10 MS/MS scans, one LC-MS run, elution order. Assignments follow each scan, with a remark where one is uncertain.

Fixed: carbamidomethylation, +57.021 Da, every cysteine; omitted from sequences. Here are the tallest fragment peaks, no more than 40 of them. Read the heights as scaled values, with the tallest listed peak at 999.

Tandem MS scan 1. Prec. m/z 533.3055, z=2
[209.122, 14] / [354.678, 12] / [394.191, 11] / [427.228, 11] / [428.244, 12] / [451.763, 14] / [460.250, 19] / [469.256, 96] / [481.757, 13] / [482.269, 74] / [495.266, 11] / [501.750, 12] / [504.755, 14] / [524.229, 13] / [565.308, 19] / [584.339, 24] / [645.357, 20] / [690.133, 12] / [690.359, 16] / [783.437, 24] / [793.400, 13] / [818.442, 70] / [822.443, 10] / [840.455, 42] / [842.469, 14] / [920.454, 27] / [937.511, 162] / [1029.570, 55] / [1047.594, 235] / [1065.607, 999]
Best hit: KPGSITPHTK
ID confidence: 0.99
Alternative assignments: nothing close
Backbone bonds with an ion: 6 of 9; Protein match: Elongation factor Tu (tufA, Q99QM0); Organism: Caulobacter vibrioides; Stretches of unproven order: S4-T6, P7-H8
Assignments:
[209.122, 14] ? / [354.678, 12] ? / [394.191, 11] ? / [427.228, 11] ? / [428.244, 12] ? / [451.763, 14] ? / [460.250, 19] b9++ / [469.256, 96] y9++ / [481.757, 13] ? / [482.269, 74] y4 / [495.266, 11] ? / [501.750, 12] ? / [504.755, 14] ? / [524.229, 13] ? / [565.308, 19] y5-H2O / [584.339, 24] b6 / [645.357, 20] ? / [690.133, 12] ? / [690.359, 16] ? / [783.437, 24] y7 / [793.400, 13] ? / [818.442, 70] b8 / [822.443, 10] y8-H2O / [840.455, 42] y8 / [842.469, 14] ? / [920.454, 27] ? / [937.511, 162] y9 / [1029.570, 55] ? / [1047.594, 235] ? / [1065.607, 999] precursor

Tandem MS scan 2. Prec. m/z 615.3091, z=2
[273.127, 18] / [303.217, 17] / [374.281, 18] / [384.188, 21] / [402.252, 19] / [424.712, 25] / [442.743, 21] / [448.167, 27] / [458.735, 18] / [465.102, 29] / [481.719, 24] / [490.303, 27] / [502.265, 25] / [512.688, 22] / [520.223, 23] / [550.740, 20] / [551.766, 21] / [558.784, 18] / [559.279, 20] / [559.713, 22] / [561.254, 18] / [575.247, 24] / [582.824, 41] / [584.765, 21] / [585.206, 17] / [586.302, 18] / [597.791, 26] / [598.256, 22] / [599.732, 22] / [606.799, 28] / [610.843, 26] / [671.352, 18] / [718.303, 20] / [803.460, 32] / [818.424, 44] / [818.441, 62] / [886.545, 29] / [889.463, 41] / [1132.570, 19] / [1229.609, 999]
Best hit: PENADEGTIRK
ID confidence: 0.80
Alternative assignments: nothing close
Assignments:
[273.127, 18] ? / [303.217, 17] y2 / [374.281, 18] ? / [384.188, 21] ? / [402.252, 19] ? / [424.712, 25] ? / [442.743, 21] ? / [448.167, 27] ? / [458.735, 18] ? / [465.102, 29] ? / [481.719, 24] ? / [490.303, 27] ? / [502.265, 25] y9++ / [512.688, 22] ? / [520.223, 23] ? / [550.740, 20] ? / [551.766, 21] ? / [558.784, 18] ? / [559.279, 20] ? / [559.713, 22] ? / [561.254, 18] ? / [575.247, 24] ? / [582.824, 41] ? / [584.765, 21] ? / [585.206, 17] ? / [586.302, 18] ? / [597.791, 26] ? / [598.256, 22] ? / [599.732, 22] ? / [606.799, 28] precursor-NH3++ / [610.843, 26] ? / [671.352, 18] ? / [718.303, 20] ? / [803.460, 32] ? / [818.424, 44] ? / [818.441, 62] y7 / [886.545, 29] ? / [889.463, 41] y8 / [1132.570, 19] y10 / [1229.609, 999] ?

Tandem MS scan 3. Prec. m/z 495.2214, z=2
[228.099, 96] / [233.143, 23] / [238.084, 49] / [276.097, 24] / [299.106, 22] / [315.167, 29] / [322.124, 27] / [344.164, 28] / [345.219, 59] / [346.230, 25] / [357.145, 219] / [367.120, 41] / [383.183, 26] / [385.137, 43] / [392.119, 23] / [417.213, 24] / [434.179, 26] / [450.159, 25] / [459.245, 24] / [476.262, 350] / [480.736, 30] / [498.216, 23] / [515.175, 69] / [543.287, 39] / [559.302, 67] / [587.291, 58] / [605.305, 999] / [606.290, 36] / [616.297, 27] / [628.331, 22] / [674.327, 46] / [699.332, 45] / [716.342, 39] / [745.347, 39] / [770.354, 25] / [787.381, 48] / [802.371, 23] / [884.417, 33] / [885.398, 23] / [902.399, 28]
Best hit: SN[-17.0265]AEEMLGR
ID confidence: 0.65
Alternative assignments: nothing close
Assignments:
[228.099, 96] a3 / [233.143, 23] ? / [238.084, 49] b3-H2O / [276.097, 24] ? / [299.106, 22] ? / [315.167, 29] ? / [322.124, 27] ? / [344.164, 28] ? / [345.219, 59] y3 / [346.230, 25] ? / [357.145, 219] ? / [367.120, 41] b4-H2O / [383.183, 26] ? / [385.137, 43] b4 / [392.119, 23] ? / [417.213, 24] ? / [434.179, 26] ? / [450.159, 25] ? / [459.245, 24] ? / [476.262, 350] y4 / [480.736, 30] ? / [498.216, 23] ? / [515.175, 69] ? / [543.287, 39] ? / [559.302, 67] ? / [587.291, 58] y5-H2O / [605.305, 999] y5 / [606.290, 36] ? / [616.297, 27] ? / [628.331, 22] ? / [674.327, 46] ? / [699.332, 45] ? / [716.342, 39] y6-H2O / [745.347, 39] ? / [770.354, 25] ? / [787.381, 48] y7-H2O / [802.371, 23] ? / [884.417, 33] ? / [885.398, 23] ? / [902.399, 28] y8

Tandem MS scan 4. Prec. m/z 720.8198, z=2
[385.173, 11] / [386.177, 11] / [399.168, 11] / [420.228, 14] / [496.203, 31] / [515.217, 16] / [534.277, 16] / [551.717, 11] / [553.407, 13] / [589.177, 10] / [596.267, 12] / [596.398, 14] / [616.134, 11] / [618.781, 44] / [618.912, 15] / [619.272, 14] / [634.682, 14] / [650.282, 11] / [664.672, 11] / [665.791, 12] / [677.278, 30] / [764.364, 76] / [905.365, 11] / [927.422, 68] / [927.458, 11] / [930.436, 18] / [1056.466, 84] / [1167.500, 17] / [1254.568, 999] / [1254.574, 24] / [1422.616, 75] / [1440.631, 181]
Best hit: GEPTEYTQ[+0.9840]NCIK
ID confidence: 0.75
Alternative assignments: GEPTEYTQN[+0.9840]CIK (0.20)
Protein match: SapC surface layer protein (CCNA_00215, A0A0H3C4Q7); Organism: Caulobacter vibrioides
Assignments (best match):
[385.173, 11] b4 / [386.177, 11] ? / [399.168, 11] ? / [420.228, 14] y3 / [496.203, 31] b5-H2O / [515.217, 16] ? / [534.277, 16] y4 / [551.717, 11] ? / [553.407, 13] ? / [589.177, 10] ? / [596.267, 12] ? / [596.398, 14] ? / [616.134, 11] ? / [618.781, 44] y10-H2O++ / [618.912, 15] ? / [619.272, 14] y10-NH3++ / [634.682, 14] ? / [650.282, 11] ? / [664.672, 11] ? / [665.791, 12] ? / [677.278, 30] b6 / [764.364, 76] y6 / [905.365, 11] ? / [927.422, 68] y7 / [927.458, 11] ? / [930.436, 18] ? / [1056.466, 84] y8 / [1167.500, 17] ? / [1254.568, 999] y10 / [1254.574, 24] ? / [1422.616, 75] ? / [1440.631, 181] precursor

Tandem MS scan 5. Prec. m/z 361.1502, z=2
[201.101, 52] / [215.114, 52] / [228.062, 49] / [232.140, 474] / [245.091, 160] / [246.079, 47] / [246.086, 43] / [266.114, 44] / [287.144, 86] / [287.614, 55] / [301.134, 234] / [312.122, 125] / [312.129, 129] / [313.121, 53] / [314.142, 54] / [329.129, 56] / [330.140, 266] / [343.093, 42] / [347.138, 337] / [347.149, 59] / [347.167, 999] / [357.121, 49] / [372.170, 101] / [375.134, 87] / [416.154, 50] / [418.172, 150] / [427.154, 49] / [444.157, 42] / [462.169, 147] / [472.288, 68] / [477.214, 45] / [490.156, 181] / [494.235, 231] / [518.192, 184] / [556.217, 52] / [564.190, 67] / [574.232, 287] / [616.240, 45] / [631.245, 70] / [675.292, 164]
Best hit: unassigned

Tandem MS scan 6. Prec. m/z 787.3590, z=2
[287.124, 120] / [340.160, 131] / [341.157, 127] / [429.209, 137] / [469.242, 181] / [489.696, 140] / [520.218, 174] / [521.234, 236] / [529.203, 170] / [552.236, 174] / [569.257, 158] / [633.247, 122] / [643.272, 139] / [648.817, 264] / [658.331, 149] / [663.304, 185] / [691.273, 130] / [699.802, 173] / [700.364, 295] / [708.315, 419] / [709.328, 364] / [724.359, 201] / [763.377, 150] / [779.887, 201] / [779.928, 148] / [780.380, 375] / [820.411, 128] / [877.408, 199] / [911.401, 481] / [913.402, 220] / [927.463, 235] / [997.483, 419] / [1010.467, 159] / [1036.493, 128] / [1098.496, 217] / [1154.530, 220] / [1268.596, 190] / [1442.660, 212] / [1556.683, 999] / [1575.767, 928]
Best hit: ASFNGSVEYVDEEK
ID confidence: 0.75
Alternative assignments: nothing close
Assignments:
[287.124, 120] ? / [340.160, 131] ? / [341.157, 127] ? / [429.209, 137] ? / [469.242, 181] ? / [489.696, 140] ? / [520.218, 174] y4 / [521.234, 236] ? / [529.203, 170] ? / [552.236, 174] ? / [569.257, 158] y10-NH3++ / [633.247, 122] ? / [643.272, 139] ? / [648.817, 264] ? / [658.331, 149] ? / [663.304, 185] b7 / [691.273, 130] ? / [699.802, 173] y12-NH3++ / [700.364, 295] ? / [708.315, 419] y12++ / [709.328, 364] ? / [724.359, 201] ? / [763.377, 150] ? / [779.887, 201] ? / [779.928, 148] ? / [780.380, 375] ? / [820.411, 128] ? / [877.408, 199] ? / [911.401, 481] y7 / [913.402, 220] ? / [927.463, 235] ? / [997.483, 419] ? / [1010.467, 159] y8 / [1036.493, 128] b10-H2O / [1098.496, 217] ? / [1154.530, 220] y10 / [1268.596, 190] ? / [1442.660, 212] ? / [1556.683, 999] ? / [1575.767, 928] ?

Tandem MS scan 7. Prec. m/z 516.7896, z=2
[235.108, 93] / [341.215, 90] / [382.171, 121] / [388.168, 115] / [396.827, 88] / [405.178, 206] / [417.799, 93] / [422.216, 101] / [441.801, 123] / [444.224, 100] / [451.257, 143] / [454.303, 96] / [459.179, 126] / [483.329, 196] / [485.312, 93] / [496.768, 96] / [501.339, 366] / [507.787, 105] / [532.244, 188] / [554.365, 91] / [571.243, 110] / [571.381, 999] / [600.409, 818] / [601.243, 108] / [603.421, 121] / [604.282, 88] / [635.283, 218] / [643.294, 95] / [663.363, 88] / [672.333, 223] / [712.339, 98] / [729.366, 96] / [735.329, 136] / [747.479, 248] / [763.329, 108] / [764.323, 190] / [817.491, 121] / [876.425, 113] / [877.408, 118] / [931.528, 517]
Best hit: TD[-18.0106]SFVQILK
ID confidence: 0.45
Alternative assignments: TDS[-18.0106]FVQILK (0.40); T[-18.0106]DSFVQILK (0.05)
Protein match: SapC surface layer protein (CCNA_00215, A0A0H3C4Q7); Organism: Caulobacter vibrioides
Assignments (best match):
[235.108, 93] ? / [341.215, 90] ? / [382.171, 121] ? / [388.168, 115] ? / [396.827, 88] ? / [405.178, 206] ? / [417.799, 93] ? / [422.216, 101] ? / [441.801, 123] ? / [444.224, 100] ? / [451.257, 143] ? / [454.303, 96] int(VQIL) / [459.179, 126] ? / [483.329, 196] y4-H2O / [485.312, 93] ? / [496.768, 96] ? / [501.339, 366] y4 / [507.787, 105] precursor-H2O++ / [532.244, 188] b5 / [554.365, 91] ? / [571.243, 110] ? / [571.381, 999] ? / [600.409, 818] y5 / [601.243, 108] ? / [603.421, 121] ? / [604.282, 88] ? / [635.283, 218] ? / [643.294, 95] ? / [663.363, 88] ? / [672.333, 223] ? / [712.339, 98] ? / [729.366, 96] ? / [735.329, 136] ? / [747.479, 248] y6 / [763.329, 108] ? / [764.323, 190] ? / [817.491, 121] y7-NH3 / [876.425, 113] ? / [877.408, 118] ? / [931.528, 517] y8

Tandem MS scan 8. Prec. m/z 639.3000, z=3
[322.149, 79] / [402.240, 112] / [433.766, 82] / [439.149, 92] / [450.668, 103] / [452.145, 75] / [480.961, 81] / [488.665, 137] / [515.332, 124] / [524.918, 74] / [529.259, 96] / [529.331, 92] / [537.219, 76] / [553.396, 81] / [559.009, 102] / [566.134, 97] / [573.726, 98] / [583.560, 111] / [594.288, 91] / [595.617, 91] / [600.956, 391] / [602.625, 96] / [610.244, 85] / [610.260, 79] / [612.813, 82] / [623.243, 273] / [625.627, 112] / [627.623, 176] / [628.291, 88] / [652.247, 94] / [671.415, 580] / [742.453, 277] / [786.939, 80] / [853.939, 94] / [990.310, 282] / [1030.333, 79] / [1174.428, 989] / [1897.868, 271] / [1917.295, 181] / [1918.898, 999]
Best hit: DGASAQYGSDAIAGVINLR with a calcium ion in place of two protons (+37.947 Da); the site is not settled
ID confidence: 0.40
Alternative assignments: nothing close
Assignments:
[322.149, 79] ? / [402.240, 112] y3 / [433.766, 82] ? / [439.149, 92] ? / [450.668, 103] ? / [452.145, 75] ? / [480.961, 81] ? / [488.665, 137] ? / [515.332, 124] y4 / [524.918, 74] ? / [529.259, 96] ? / [529.331, 92] ? / [537.219, 76] ? / [553.396, 81] ? / [559.009, 102] ? / [566.134, 97] ? / [573.726, 98] ? / [583.560, 111] ? / [594.288, 91] ? / [595.617, 91] ? / [600.956, 391] y18+++ / [602.625, 96] ? / [610.244, 85] ? / [610.260, 79] ? / [612.813, 82] ? / [623.243, 273] ? / [625.627, 112] ? / [627.623, 176] ? / [628.291, 88] ? / [652.247, 94] ? / [671.415, 580] y6 / [742.453, 277] y7 / [786.939, 80] ? / [853.939, 94] ? / [990.310, 282] b10 / [1030.333, 79] ? / [1174.428, 989] b12 / [1897.868, 271] ? / [1917.295, 181] ? / [1918.898, 999] ?

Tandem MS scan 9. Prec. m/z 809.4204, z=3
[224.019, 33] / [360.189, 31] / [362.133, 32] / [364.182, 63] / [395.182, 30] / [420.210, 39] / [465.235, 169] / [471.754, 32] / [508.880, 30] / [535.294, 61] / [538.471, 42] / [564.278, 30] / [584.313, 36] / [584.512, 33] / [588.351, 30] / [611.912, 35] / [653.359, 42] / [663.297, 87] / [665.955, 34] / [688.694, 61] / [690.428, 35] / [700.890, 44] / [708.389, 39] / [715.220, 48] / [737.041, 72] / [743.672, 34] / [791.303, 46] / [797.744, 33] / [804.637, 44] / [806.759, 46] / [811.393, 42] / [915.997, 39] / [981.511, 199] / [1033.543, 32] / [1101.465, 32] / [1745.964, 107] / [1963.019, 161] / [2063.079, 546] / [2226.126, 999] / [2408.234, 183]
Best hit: SLYTN[+0.9840]TWLYTIKPDDISAPVK
ID confidence: 0.35
Alternative assignments: nothing close
Assignments:
[224.019, 33] ? / [360.189, 31] ? / [362.133, 32] ? / [364.182, 63] b3 / [395.182, 30] ? / [420.210, 39] ? / [465.235, 169] b4 / [471.754, 32] ? / [508.880, 30] ? / [535.294, 61] y10++ / [538.471, 42] ? / [564.278, 30] int(TWLY) / [584.313, 36] ? / [584.512, 33] ? / [588.351, 30] ? / [611.912, 35] ? / [653.359, 42] ? / [663.297, 87] b6-H2O / [665.955, 34] ? / [688.694, 61] ? / [690.428, 35] ? / [700.890, 44] ? / [708.389, 39] ? / [715.220, 48] ? / [737.041, 72] ? / [743.672, 34] ? / [791.303, 46] ? / [797.744, 33] ? / [804.637, 44] ? / [806.759, 46] ? / [811.393, 42] ? / [915.997, 39] ? / [981.511, 199] y17++ / [1033.543, 32] ? / [1101.465, 32] ? / [1745.964, 107] y15 / [1963.019, 161] ? / [2063.079, 546] y18 / [2226.126, 999] y19 / [2408.234, 183] ?

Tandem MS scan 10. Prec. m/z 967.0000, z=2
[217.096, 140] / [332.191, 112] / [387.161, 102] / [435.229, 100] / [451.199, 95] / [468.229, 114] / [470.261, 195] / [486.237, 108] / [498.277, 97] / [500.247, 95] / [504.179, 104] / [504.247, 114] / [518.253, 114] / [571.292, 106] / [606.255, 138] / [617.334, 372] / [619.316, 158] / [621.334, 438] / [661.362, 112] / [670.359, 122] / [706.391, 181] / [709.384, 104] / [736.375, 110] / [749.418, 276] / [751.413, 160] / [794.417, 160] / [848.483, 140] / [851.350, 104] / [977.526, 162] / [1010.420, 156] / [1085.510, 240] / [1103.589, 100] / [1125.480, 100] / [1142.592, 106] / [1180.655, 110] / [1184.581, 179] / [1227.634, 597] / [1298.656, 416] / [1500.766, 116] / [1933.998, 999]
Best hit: FSVTSLASYEVKPGLTAY
ID confidence: 0.90
Alternative assignments: nothing close
Backbone bonds with an ion: 7 of 17; Protein match: TonB-dependent receptor (CCNA_02910, A0A0H3CBS1); Organism: Caulobacter vibrioides; Stretches of unproven order: F1-T4, S5-L6, S8-Y9, P13-Y18
Assignments:
[217.096, 140] b2-H2O / [332.191, 112] ? / [387.161, 102] ? / [435.229, 100] b4 / [451.199, 95] ? / [468.229, 114] ? / [470.261, 195] ? / [486.237, 108] ? / [498.277, 97] ? / [500.247, 95] ? / [504.179, 104] ? / [504.247, 114] b5-H2O / [518.253, 114] ? / [571.292, 106] ? / [606.255, 138] ? / [617.334, 372] b6-H2O / [619.316, 158] ? / [621.334, 438] y6 / [661.362, 112] ? / [670.359, 122] ? / [706.391, 181] b7 / [709.384, 104] ? / [736.375, 110] ? / [749.418, 276] y7 / [751.413, 160] ? / [794.417, 160] ? / [848.483, 140] y8 / [851.350, 104] ? / [977.526, 162] y9 / [1010.420, 156] ? / [1085.510, 240] b10 / [1103.589, 100] ? / [1125.480, 100] ? / [1142.592, 106] ? / [1180.655, 110] ? / [1184.581, 179] b11 / [1227.634, 597] y11 / [1298.656, 416] y12 / [1500.766, 116] ? / [1933.998, 999] ?

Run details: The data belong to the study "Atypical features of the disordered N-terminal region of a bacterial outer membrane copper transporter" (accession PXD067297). The sample originates from Caulobacter vibrioides NA1000. Experimental condition: strain: NA1000; medium: PYE. Enzyme used for proteolysis: trypsin. Instrument: timsTOF Pro.